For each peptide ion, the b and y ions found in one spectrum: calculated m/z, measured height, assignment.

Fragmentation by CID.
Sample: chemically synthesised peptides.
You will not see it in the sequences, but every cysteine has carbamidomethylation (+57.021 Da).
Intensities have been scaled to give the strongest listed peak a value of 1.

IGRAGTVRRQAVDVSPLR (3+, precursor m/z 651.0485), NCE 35
  193.132   0.01 <y3++>
  228.140   0.01 <b5++>
  286.182   0.01 <y5++>
  288.203   0.01 <y2>
  327.214   0.04 <b3>
  328.198   0.01 <b7++>
  385.256   0.04 <y3>
  393.229   0.01 <y7++>
  398.251   0.01 <b4>
  406.248   0.03 <b8++>
  455.272   0.03 <b5>
  472.288   0.05 <y4>
  484.299   0.09 <b9++>
  492.777   0.01 <y9++>
  548.328   0.01 <b10++>
  556.320   0.02 <b6>
  571.356   1.00 <y5>
  583.847   0.05 <b11++>
  633.381   0.08 <b12++>
  655.389   0.02 <b7>
  686.383   0.04 <y6>
  690.895   0.31 <b13++>
  698.413   0.01 <y12++>
  740.429   0.05 <b14++>
  777.447   0.03 <y14++>
  785.452   0.04 <y7>
  811.490   0.06 <b8>
  812.966   0.07 <y15++>
  832.471   0.03 <b16++>
  856.489   0.04 <y8>
  889.013   0.25 <b17++>
  891.016   0.01 <y16++>
  919.527   0.01 <y17++>
  967.591   0.06 <b9>
  984.547   0.06 <y9>
  1140.648   0.01 <y10>
  1166.687   0.01 <b11>
  1380.782   0.01 <b13>
  1496.866   0.01 <y13>

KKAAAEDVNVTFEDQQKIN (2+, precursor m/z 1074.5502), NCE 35
  328.234   0.01 <b3>
  374.240   0.01 <y3>
  399.271   0.01 <b4>
  464.248   0.01 <b9++>
  470.309   0.02 <b5>
  502.298   0.02 <y4>
  564.306   0.01 <b11++>
  599.351   0.03 <b6>
  611.309   0.01 <y10++>
  630.357   0.07 <y5>
  668.331   0.01 <y11++>
  702.362   0.01 <b13++>
  714.378   0.19 <b7>
  745.384   0.06 <y6>
  775.378   0.01 <y13++>
  813.446   0.10 <b8>
  874.427   0.07 <y7>
  875.418   0.02 <y15++>
  927.489   0.09 <b9>
  946.455   0.03 <y17++>
  951.981   0.26 <b17++>
  1008.523   1.00 <b18++>
  1010.503   0.18 <y18++>
  1021.495   0.11 <y8>
  1026.558   0.24 <b10>
  1122.543   0.13 <y9>
  1127.605   0.12 <b11>
  1221.611   0.04 <y10>
  1274.674   0.11 <b12>
  1335.654   0.10 <y11>
  1403.717   0.12 <b13>
  1434.722   0.16 <y12>
  1518.743   0.23 <b14>
  1549.749   0.05 <y13>
  1646.802   0.05 <b15>
  1678.792   0.02 <y14>
  1749.829   0.02 <y15>
  1774.861   0.05 <b16>
  1820.866   0.01 <y16>
  1891.903   0.02 <y17>
  1902.956   0.01 <b17>

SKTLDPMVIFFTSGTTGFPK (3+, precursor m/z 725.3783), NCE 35
  216.134   0.01 <b2>
  244.166   0.38 <y2>
  273.150   0.01 <b5++>
  275.155   0.01 <y5++>
  317.182   0.02 <b3>
  354.190   0.01 <y7++>
  387.197   0.02 <b7++>
  391.234   0.42 <y3>
  397.706   0.01 <y8++>
  430.266   0.02 <b4>
  436.731   0.08 <b8++>
  448.230   0.20 <y9++>
  448.255   0.20 <y4>
  493.273   0.10 <b9++>
  521.764   0.04 <y10++>
  545.293   0.12 <b5>
  549.303   0.15 <y5>
  566.807   0.18 <b10++>
  595.298   0.07 <y11++>
  640.341   0.34 <b11++>
  642.346   0.09 <b6>
  650.351   0.17 <y6>
  651.840   0.18 <y12++>
  690.865   0.50 <b12++>
  701.374   0.08 <y13++>
  707.372   1.00 <y7>
  734.381   0.08 <b13++>
  762.892   0.07 <b14++>
  773.386   0.05 <b7>
  794.404   0.38 <y8>
  813.416   0.24 <b15++>
  815.421   0.08 <y15++>
  863.940   0.14 <b16++>
  872.455   0.18 <b8>
  892.450   0.89 <b17++>
  895.452   0.32 <y9>
  929.476   0.07 <y17++>
  980.000   0.07 <y18++>
  985.539   0.40 <b9>
  1014.511   0.26 <b19++>
  1042.520   0.20 <y10>
  1044.048   0.07 <y19++>
  1132.607   0.09 <b10>
  1189.589   0.06 <y11>
  1279.676   0.03 <b11>
  1302.673   0.01 <y12>
  1380.723   0.01 <b12>